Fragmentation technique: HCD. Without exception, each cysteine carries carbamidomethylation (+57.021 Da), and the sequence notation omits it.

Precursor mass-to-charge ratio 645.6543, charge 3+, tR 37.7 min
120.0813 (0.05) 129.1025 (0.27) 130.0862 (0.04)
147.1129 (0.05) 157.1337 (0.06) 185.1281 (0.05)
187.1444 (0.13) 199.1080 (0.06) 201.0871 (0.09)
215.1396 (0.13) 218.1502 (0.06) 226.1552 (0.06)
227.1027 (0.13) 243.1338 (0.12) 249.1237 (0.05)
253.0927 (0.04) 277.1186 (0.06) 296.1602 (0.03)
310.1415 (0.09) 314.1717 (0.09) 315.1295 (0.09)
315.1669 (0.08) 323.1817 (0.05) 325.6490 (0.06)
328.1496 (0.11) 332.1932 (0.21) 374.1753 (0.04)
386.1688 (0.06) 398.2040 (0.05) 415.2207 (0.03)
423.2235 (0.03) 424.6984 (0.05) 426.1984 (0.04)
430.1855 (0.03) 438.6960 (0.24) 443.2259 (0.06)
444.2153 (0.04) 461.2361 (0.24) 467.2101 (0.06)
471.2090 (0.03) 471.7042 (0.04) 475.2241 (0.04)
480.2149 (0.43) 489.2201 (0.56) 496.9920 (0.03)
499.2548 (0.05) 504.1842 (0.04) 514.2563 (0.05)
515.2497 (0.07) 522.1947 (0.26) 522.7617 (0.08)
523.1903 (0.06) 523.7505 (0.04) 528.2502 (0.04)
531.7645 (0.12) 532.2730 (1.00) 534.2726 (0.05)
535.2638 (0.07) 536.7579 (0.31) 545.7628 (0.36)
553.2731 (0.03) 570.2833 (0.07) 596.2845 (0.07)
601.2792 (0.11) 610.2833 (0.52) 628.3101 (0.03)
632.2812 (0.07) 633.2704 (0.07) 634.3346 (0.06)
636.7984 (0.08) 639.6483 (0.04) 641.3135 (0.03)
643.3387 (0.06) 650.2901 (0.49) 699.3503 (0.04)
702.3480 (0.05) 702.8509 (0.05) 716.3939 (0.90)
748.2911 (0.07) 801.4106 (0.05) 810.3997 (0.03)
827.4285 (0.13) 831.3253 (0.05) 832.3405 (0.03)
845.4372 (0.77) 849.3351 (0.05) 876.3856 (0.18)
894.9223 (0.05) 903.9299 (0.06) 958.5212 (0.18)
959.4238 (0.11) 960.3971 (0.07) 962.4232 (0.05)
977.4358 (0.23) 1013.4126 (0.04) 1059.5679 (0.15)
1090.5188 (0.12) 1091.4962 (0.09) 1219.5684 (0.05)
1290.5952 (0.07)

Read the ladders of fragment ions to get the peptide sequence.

The precursor at m/z 645.6543 with charge 3+ has a neutral mass of 1933.941 Da.

Starting from water plus a proton (19.018), the y series reads from the C-terminus:
y1 147.1129: +128.0951 = K
y2 218.1502: +71.0373 = A
y3 332.1932: +114.0430 = N
y4 461.2361: +129.0429 = E
y5 532.2730: +71.0369 = A
y7 716.3939: +184.1209 = a gap (could be A + L/I, in either order)
y8 845.4372: +129.0433 = E
y9 958.5212: +113.0840 = L/I
y10 1059.5679: +101.0467 = T
MH+ exceeds the last y ion by 875.38, corresponding to a gap of unknown composition

The b series goes from the N-terminus, and its starting value is a proton (1.007):
b2 226.1552: +225.1479 = a gap (could be K + P, in either order)
b4 398.2040: +172.0488 = a gap (could be D + G, in either order)
b5 535.2638: +137.0598 = H
b6 650.2901: +115.0263 = D
b8 876.3856: +226.0955 = a gap (could be E + P, in either order)
b9 977.4358: +101.0502 = T
b10 1090.5188: +113.0830 = L/I
b11 1219.5684: +129.0496 = E
b12 1290.5952: +71.0268 = A

Between the cleavages of b 1290.5952 and y 532.2730, by the precursor mass: 113.09 = L/I

What the steps support is {225.1479}{172.0488}HD{226.0955}TLEALAENAK; they leave the rest open. L is written for L/I.

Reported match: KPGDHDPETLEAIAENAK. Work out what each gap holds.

Gap 225.1479 -> KP (225.148)
Gap 172.0488 -> GD (172.048)
Gap 226.0955 -> PE (226.095)
Calculated mass 1933.938 Da; observed 1933.941 Da.

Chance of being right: 0.99
Fragment ions: 129.1025: y1-H2O, 130.0862: y1-NH3, 147.1129: y1, 157.1337: internal AI-CO, 185.1281: internal AI, 187.1444: internal TL-CO, 199.1080: internal PE-CO, 201.0871: internal EA, 215.1396: internal TL, 218.1502: y2, 226.1552: b2, 227.1027: internal PE, 243.1338: internal LE, 253.0927: internal DH, 296.1602: internal LEA-H2O, 310.1415: internal PET-H2O, 314.1717: internal LEA, 315.1295: internal AEN, 315.1669: y3-NH3, 323.1817: y6²⁺, 325.6490: b6²⁺, 328.1496: internal PET, 332.1932: y3, 374.1753: b7²⁺, 386.1688: internal AENA, 398.2040: b4, 415.2207: internal TLEA, 423.2235: y8²⁺, 430.1855: b8-NH3²⁺, 438.6960: b8²⁺, 443.2259: y4-H2O, 461.2361: y4, 480.2149: b9-H2O²⁺, 489.2201: b9²⁺, 515.2497: y5-NH3, 522.1947: internal PGDHD, 532.2730: y5, 535.2638: b5, 536.7579: b10-H2O²⁺, 545.7628: b10²⁺, 601.2792: b11-H2O²⁺, 610.2833: b11²⁺, 632.2812: b6-H2O, 634.3346: y12-H2O²⁺, 636.7984: b12-H2O²⁺, 639.6483: precursor-H2O³⁺, 641.3135: internal PETLEA, 643.3387: y12²⁺, 650.2901: b6, 702.3480: b13²⁺, 702.8509: b13²⁺ isotope, 716.3939: y7, 827.4285: y8-H2O, 845.4372: y8, 876.3856: b8, 894.9223: b17²⁺, 903.9299: y17²⁺, 958.5212: y9, 959.4238: b9-H2O, 977.4358: b9, 1059.5679: y10, 1090.5188: b10, 1219.5684: b11, 1290.5952: b12